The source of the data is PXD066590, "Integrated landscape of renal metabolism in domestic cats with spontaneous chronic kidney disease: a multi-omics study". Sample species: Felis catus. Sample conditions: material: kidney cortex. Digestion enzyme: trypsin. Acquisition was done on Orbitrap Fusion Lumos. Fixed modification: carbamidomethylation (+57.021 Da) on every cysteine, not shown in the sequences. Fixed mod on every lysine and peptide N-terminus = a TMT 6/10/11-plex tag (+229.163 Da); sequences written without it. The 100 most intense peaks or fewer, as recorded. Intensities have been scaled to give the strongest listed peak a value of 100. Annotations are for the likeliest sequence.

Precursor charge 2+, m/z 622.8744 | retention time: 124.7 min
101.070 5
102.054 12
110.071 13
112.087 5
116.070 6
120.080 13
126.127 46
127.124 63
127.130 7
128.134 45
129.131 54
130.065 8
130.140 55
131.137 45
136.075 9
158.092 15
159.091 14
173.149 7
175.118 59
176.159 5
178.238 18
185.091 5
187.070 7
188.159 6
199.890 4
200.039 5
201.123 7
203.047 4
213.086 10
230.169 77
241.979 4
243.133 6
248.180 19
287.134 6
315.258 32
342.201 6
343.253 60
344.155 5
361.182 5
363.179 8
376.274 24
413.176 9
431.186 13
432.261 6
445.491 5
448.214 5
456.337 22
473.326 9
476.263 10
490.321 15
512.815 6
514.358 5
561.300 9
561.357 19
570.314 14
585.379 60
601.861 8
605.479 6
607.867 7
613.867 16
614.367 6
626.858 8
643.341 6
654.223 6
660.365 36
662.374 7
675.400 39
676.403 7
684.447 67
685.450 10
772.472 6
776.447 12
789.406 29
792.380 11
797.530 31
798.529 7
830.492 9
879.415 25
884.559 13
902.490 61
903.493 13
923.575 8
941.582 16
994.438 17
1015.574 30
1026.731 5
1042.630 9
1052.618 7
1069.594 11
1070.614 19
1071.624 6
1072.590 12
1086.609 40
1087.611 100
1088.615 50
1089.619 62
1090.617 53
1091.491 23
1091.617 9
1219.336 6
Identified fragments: y1 +R = 175.118; y3 +GE = 361.182; y4 +S = 448.214; y5 +L = 561.300; y6 +V = 660.365; y7 +E = 789.406; y8 +L = 902.490; b1 +L = 343.253; b2 +L = 456.337; b3 +E = 585.379; b4 +V = 684.447; b5 +L = 797.530; b6 +S = 884.559; b7 +G = 941.582; y1-17 = 158.092; y2-17 = 287.134; y3-17 = 344.155; y4-17 = 431.186; y6-17 = 643.341; b7-18 = 923.575; b8-18 = 1052.618; a1 = 315.258; prec-18^2 = 613.867; internal GE = 187.070; internal LS = 201.123; internal LE = 243.133; internal LEV = 342.201; imm. E = 102.054; imm. R-17 = 112.087; tag ion = 230.169; tag reporter = 126.127; tag reporter = 127.124; tag reporter = 127.130; tag reporter = 128.134; tag reporter = 129.131; tag reporter = 130.140; tag reporter = 131.137; prec-18^2 iso1 = 614.367; b4 iso1 = 685.450; b5 iso1 = 798.529; y8 iso1 = 903.493
Ranking:
1) LLEVLSGER (0.50)
2) LLEVISGER (0.50)
The sequence fits with Ile and with Leu.